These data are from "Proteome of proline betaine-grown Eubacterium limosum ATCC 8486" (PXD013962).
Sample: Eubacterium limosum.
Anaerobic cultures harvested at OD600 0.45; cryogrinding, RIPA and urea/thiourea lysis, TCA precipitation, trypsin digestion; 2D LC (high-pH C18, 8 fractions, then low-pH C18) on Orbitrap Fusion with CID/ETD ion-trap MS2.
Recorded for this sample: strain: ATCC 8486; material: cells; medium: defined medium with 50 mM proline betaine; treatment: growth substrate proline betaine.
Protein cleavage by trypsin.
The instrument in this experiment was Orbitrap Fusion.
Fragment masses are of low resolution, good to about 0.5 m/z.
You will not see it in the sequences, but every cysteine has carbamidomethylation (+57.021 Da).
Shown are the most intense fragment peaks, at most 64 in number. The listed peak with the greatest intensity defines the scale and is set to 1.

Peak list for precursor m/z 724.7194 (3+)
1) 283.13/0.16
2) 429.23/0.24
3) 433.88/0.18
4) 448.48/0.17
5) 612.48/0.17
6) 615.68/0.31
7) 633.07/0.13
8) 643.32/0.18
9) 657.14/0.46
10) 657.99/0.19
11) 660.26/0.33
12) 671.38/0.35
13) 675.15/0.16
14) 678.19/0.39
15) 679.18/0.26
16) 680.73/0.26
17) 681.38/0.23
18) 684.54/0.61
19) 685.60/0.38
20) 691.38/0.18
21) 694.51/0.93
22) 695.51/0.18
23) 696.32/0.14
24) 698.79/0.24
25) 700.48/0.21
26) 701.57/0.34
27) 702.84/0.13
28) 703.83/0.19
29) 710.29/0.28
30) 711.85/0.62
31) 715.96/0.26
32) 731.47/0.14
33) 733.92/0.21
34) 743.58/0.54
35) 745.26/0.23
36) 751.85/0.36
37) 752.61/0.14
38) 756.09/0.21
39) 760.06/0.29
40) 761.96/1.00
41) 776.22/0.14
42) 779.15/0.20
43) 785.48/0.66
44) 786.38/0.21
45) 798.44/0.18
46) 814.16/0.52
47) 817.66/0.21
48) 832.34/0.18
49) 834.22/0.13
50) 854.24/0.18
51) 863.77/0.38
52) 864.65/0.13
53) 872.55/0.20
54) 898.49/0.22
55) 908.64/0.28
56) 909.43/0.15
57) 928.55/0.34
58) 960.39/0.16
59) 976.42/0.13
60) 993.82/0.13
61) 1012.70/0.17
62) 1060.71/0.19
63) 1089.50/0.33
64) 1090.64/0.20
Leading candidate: DALEAFEEALANITPVLEVK - 90%
PTMs: none
Calculated mass: 2171.1362 Da
Error: +0.1 ppm
Intensity explained: 26%
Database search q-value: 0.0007
Species: Eubacterium limosum
Precursor neutral mass: 2171.136 Da
Order not fixed by the main ion series: D1-A2, L3-E4, A5-E7, E8-A9, P15-K20
Interpreted peaks:
b13²⁺ 694.51
y7 785.48
y6 684.54
b10 1089.50
b4 429.23
y13²⁺ 698.79
b14²⁺ 745.26
y8 898.49
y7 M+1 786.38
y16²⁺ 872.55
b10 M+1 1090.64
y9 1012.70
b7 776.22
y18²⁺ 993.82
b9 976.42